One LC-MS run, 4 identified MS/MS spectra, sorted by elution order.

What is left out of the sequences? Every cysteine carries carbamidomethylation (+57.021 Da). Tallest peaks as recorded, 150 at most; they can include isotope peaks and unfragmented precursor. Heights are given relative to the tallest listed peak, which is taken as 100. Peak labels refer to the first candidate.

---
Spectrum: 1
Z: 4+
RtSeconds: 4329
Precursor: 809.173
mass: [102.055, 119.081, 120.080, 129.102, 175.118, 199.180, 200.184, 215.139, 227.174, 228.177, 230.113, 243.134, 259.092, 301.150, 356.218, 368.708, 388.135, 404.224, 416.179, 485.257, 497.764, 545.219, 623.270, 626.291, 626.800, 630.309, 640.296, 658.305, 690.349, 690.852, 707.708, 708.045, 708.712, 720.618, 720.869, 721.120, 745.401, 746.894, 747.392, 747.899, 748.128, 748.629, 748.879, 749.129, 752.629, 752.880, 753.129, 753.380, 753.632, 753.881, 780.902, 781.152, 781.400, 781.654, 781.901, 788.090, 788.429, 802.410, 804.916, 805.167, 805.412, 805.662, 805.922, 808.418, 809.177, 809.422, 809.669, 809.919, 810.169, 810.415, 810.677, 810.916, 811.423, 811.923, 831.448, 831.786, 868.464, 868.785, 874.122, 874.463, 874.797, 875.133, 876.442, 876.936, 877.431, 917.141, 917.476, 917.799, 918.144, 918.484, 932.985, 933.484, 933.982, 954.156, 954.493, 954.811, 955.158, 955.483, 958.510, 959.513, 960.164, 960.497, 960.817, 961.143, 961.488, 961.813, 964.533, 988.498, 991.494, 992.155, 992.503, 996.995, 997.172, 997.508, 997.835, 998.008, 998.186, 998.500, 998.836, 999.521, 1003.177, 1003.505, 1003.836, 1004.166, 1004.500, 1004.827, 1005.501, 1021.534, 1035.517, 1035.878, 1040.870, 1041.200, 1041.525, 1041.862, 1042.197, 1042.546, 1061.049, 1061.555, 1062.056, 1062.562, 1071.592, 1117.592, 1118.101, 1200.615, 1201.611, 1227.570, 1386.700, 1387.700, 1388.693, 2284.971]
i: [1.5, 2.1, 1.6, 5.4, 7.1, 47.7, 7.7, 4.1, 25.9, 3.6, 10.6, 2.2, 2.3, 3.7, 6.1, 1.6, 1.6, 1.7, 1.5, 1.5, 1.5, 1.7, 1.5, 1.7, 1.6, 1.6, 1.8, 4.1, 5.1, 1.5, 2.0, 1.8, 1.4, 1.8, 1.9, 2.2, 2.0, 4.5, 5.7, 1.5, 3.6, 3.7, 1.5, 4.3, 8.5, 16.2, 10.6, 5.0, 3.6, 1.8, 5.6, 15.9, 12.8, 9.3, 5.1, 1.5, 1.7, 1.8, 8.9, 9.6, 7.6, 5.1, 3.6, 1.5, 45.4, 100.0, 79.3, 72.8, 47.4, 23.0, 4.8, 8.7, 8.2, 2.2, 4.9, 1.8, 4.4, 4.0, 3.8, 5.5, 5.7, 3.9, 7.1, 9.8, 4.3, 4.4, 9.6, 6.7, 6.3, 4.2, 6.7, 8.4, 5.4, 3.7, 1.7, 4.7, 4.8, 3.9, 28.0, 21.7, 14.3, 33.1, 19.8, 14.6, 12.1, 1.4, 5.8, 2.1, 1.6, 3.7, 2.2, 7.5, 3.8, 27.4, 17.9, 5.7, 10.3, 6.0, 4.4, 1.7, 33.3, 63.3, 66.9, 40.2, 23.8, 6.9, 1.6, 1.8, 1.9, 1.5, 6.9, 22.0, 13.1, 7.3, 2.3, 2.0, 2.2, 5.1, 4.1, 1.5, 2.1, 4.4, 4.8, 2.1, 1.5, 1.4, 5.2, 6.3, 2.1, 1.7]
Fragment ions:
mz,ion
175.118,y1
368.708,y5^2
626.291,y9^2
690.349,y10^2
746.894,y11^2
876.442,y13^2
932.985,y14^2
996.995,y15^2
1061.049,y16^2
707.708,y16^3
1117.592,y17^2
745.401,y17^3
788.090,y18^3
874.122,y20^3
917.141,y21^3
960.164,y22^3
1003.177,y23^3
752.629,y23^4
1040.870,y24^3
780.902,y24^4
227.174,b2
356.218,b3
485.257,b4
802.410,y12-NH3^2
988.498,y15-NH3^2
199.180,a2
804.916,prec-NH3^4
388.135,int(EEE)
102.055,imm. E
200.184,a2+i
228.177,b2+i
690.852,y10^2+i
708.045,y16^3+i
747.392,y11^2+i
747.899,y11^2+2i
752.880,y23^4+i
753.129,y23^4+2i
753.380,y23^4+3i
781.152,y24^4+i
781.400,y24^4+2i
781.654,y24^4+3i
788.429,y18^3+i
805.167,prec-NH3^4+i
805.412,prec-NH3^4+2i
805.662,prec-NH3^4+3i
874.463,y20^3+i
874.797,y20^3+2i
875.133,y20^3+3i
876.936,y13^2+i
877.431,y13^2+2i
917.476,y21^3+i
933.484,y14^2+i
933.982,y14^2+2i
960.497,y22^3+i
1003.505,y23^3+i
1003.836,y23^3+2i
1004.166,y23^3+3i
1041.200,y24^3+i
1061.555,y16^2+i
1062.056,y16^2+2i
1062.562,y16^2+3i
1118.101,y17^2+i
First choice: LLEEEEEKLKQLMQLKEEQERYIER (prob. 99%)
Intensity explained: 44% | Backbone bonds with an ion: 16 of 24 | Taxon: Homo sapiens
Probably mixed in: TQADELPACLLSAAR, 2+, precursor 808.41. Ions: b2 230.113, b3 301.150, y4 404.224, b4 416.179, b5 545.219, b6 658.305, y9 958.510, y10 1071.592, y13 1386.700

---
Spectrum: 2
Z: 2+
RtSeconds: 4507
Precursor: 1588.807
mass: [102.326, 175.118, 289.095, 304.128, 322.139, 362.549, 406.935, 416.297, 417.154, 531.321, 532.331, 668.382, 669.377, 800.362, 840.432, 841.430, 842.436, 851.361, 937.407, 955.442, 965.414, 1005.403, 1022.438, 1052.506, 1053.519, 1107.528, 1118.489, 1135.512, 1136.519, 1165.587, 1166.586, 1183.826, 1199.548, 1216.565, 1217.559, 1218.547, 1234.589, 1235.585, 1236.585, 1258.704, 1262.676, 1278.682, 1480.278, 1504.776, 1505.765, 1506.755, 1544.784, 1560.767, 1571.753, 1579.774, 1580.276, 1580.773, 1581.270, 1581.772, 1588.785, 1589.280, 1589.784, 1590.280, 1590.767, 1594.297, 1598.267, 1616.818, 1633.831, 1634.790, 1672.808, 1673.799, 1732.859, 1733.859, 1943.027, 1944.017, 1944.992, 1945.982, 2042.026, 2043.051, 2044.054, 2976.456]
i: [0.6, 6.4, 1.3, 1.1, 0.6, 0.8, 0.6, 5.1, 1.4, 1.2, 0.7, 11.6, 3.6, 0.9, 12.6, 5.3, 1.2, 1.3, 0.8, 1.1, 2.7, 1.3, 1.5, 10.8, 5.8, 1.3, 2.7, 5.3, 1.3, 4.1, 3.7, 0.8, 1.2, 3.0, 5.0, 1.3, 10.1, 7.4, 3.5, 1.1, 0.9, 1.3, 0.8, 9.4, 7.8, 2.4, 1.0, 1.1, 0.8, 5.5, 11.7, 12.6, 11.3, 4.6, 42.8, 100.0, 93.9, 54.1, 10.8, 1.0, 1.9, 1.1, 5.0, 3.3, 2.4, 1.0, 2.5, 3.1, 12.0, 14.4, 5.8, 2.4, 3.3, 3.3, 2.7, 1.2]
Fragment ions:
mz,ion
175.118,y1
416.297,y3
531.321,y4
668.382,y5
840.432,y7
955.442,y8
1052.506,y9
1165.587,y10
1278.682,y11
1504.776,y13
1633.831,y14
1732.859,y15
1943.027,y17
322.139,b3
851.361,b7
965.414,b8
1022.438,b9
1135.512,b10
1234.589,b11
1672.808,b15
1616.818,y14-NH3
304.128,b3-H2O
1005.403,b9-NH3
1118.489,b10-NH3
1216.565,b11-H2O
1217.559,b11-NH3
1107.528,a10
1579.774,prec-H2O^2
1580.276,prec-NH3^2
289.095,int(CQ)
417.154,int(CQQ)
841.430,y7+i
842.436,y7+2i
1053.519,y9+i
1136.519,b10+i
1166.586,y10+i
1235.585,b11+i
1236.585,b11+2i
1580.773,prec-NH3^2+i
1581.270,prec-NH3^2+2i
1581.772,prec-NH3^2+3i
1673.799,b15+i
1733.859,y15+i
1944.017,y17+i
First choice: YASICQQNGIVPIVEPEILPDGDHDLKR (prob. 99%)
Intensity explained: 38% | Backbone bonds with an ion: 18 of 27

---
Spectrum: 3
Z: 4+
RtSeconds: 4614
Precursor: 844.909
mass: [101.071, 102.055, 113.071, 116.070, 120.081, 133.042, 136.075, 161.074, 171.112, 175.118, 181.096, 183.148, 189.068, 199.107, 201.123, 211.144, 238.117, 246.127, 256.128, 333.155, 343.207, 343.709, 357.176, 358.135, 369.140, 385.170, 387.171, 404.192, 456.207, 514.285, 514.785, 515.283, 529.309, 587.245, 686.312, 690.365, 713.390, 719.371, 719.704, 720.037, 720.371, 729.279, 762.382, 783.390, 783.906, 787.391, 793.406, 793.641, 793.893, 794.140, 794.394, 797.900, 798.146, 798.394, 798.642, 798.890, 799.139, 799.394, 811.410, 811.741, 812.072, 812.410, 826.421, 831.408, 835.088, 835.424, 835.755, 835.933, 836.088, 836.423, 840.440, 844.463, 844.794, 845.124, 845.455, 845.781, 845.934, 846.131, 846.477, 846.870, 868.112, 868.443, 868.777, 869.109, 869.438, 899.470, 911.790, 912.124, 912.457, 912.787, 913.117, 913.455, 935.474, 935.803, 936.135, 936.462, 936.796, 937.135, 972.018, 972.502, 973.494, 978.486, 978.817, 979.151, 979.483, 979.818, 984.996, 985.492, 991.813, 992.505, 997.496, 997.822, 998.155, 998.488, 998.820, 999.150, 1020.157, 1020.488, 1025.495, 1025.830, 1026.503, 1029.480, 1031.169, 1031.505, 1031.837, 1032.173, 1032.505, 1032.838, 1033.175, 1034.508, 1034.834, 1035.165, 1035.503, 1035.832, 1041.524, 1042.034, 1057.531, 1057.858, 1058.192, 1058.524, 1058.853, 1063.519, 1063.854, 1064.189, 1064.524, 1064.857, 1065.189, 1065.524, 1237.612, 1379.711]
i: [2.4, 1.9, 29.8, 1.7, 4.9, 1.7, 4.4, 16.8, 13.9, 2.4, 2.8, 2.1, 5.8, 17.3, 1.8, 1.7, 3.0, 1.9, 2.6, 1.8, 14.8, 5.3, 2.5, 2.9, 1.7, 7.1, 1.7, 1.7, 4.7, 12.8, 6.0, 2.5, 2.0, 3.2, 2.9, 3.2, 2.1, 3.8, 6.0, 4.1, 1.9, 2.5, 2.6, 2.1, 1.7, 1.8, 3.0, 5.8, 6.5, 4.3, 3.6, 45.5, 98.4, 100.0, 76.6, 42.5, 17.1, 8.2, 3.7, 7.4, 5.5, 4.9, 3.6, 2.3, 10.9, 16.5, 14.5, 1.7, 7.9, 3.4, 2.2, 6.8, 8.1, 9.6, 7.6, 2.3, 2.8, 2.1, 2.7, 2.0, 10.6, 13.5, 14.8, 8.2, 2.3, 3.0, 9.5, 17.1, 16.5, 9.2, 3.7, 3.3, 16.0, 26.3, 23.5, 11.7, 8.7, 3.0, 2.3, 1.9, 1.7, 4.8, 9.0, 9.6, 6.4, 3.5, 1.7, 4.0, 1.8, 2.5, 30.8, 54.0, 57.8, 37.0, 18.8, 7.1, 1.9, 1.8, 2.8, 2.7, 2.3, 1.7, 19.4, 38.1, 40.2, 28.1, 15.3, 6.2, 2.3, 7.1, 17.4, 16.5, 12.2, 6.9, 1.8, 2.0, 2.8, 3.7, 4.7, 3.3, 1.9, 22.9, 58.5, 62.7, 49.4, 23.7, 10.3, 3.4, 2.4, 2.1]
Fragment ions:
mz,ion
175.118,y1
529.309,y5
343.207,y6^2
514.285,y9^2
713.390,y13^2
899.470,y17^2
690.365,y19^3
719.371,y20^3
762.382,y21^3
811.410,y22^3
835.088,y23^3
868.112,y24^3
911.790,y25^3
935.474,y26^3
978.486,y27^3
997.496,y28^3
1031.169,y29^3
1063.519,y30^3
797.900,y30^4
189.068,b2
387.171,b4
1020.157,b29^3
161.074,a2
238.117,int(PTG-H2O)
256.128,int(PTG)
385.170,int(PTGE)
456.207,int(PTGEA)
587.245,int(PTGEAM)
102.055,imm. E
120.081,imm. F
343.709,y6^2+i
514.785,y9^2+i
515.283,y9^2+2i
719.704,y20^3+i
720.037,y20^3+2i
720.371,y20^3+3i
798.146,y30^4+i
798.394,y30^4+2i
798.642,y30^4+3i
811.741,y22^3+i
812.072,y22^3+2i
812.410,y22^3+3i
835.424,y23^3+i
835.755,y23^3+2i
836.088,y23^3+3i
868.443,y24^3+i
868.777,y24^3+2i
869.109,y24^3+3i
912.124,y25^3+i
912.457,y25^3+2i
912.787,y25^3+3i
935.803,y26^3+i
936.135,y26^3+2i
936.462,y26^3+3i
978.817,y27^3+i
979.151,y27^3+2i
979.483,y27^3+3i
997.822,y28^3+i
998.155,y28^3+2i
998.488,y28^3+3i
1020.488,b29^3+i
1031.505,y29^3+i
1031.837,y29^3+2i
1032.173,y29^3+3i
1063.854,y30^3+i
1064.189,y30^3+2i
1064.524,y30^3+3i
First choice: GMPTGEAMVAFESRDEATAAVIDLNDRPIGSR (prob. 99%)
Intensity explained: 72% | Backbone bonds with an ion: 19 of 31 | Taxon: Homo sapiens

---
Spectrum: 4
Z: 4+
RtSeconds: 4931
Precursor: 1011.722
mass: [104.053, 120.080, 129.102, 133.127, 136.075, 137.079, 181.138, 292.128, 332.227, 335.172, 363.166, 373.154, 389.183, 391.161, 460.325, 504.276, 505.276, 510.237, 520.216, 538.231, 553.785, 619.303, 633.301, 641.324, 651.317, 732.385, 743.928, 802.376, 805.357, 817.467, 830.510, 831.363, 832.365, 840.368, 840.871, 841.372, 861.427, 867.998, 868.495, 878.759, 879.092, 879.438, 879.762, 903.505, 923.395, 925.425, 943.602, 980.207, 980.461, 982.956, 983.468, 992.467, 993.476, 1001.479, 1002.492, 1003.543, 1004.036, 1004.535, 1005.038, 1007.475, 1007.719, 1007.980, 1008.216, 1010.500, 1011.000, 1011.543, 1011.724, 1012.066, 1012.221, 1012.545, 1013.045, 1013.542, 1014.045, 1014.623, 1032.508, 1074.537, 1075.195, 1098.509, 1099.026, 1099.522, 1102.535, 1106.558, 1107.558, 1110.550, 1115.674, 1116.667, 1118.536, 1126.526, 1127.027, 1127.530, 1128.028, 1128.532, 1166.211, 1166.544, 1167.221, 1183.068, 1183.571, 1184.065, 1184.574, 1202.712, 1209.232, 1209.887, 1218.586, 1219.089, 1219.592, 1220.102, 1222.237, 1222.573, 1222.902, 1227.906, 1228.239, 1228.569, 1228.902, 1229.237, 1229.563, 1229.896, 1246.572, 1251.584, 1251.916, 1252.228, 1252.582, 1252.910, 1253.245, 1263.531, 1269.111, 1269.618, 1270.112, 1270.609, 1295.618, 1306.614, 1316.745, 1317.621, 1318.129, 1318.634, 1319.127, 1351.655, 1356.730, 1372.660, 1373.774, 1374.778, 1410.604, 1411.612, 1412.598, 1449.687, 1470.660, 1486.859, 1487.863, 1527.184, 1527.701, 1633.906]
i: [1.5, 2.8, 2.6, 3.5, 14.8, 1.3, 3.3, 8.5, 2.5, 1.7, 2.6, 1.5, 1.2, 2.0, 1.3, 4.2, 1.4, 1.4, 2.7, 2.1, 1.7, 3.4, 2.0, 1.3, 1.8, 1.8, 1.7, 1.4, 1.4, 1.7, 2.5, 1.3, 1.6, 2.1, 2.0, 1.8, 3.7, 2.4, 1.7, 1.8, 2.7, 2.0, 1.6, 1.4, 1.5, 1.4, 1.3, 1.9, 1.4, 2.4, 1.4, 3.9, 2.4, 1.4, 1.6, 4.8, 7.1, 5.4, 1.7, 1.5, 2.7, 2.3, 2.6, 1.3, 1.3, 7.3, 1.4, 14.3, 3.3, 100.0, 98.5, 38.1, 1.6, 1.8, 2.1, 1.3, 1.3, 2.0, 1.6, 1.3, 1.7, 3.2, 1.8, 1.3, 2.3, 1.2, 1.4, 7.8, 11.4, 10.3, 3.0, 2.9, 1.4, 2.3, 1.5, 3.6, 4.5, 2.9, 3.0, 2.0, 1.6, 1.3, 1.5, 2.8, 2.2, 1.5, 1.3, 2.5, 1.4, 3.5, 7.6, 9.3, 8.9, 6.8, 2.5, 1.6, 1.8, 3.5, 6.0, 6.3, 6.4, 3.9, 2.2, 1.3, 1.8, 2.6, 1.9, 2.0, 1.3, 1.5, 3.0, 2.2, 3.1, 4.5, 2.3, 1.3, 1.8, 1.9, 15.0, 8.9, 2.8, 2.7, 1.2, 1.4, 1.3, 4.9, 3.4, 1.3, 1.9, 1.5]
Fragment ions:
mz,ion
332.227,y3
504.276,y5
619.303,y6
732.385,y7
861.427,y8
992.467,y9
982.956,y18^2
1126.526,y21^2
1183.068,y22^2
1218.586,y23^2
1269.111,y24^2
878.759,y25^3
1227.906,y34^3
1251.584,y35^3
292.128,b3
363.166,b4
1263.531,b12
1410.604,b13
840.368,b16^2
925.425,b18^2
129.102,y1-H2O
831.363,b16-H2O^2
335.172,a4
1011.724,prec^4
104.053,imm. M
120.080,imm. F
136.075,imm. Y
137.079,imm. Y+i
505.276,y5+i
840.871,b16^2+i
841.372,b16^2+2i
879.092,y25^3+i
993.476,y9+i
1127.027,y21^2+i
1127.530,y21^2+2i
1128.028,y21^2+3i
1183.571,y22^2+i
1184.065,y22^2+2i
1184.574,y22^2+3i
1219.089,y23^2+i
1219.592,y23^2+2i
1220.102,y23^2+3i
1228.239,y34^3+i
1228.569,y34^3+2i
1228.902,y34^3+3i
1251.916,y35^3+i
1269.618,y24^2+i
1270.112,y24^2+2i
1270.609,y24^2+3i
1411.612,b13+i
First choice: AGYAGEDCPKVDFPTAIGMVVERDDGSTLMEIDGDKGK (prob. 90%)
Intensity explained: 27% | Backbone bonds with an ion: 16 of 37 | Taxon: Homo sapiens

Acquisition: The sample was taken from Homo sapiens. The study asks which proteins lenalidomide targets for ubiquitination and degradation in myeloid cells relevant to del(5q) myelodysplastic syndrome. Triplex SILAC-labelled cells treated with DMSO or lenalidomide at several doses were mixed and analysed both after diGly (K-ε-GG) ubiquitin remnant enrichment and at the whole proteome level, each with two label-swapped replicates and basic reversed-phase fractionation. Proteolytic enzyme: trypsin. Note that fragmentation was by HCD.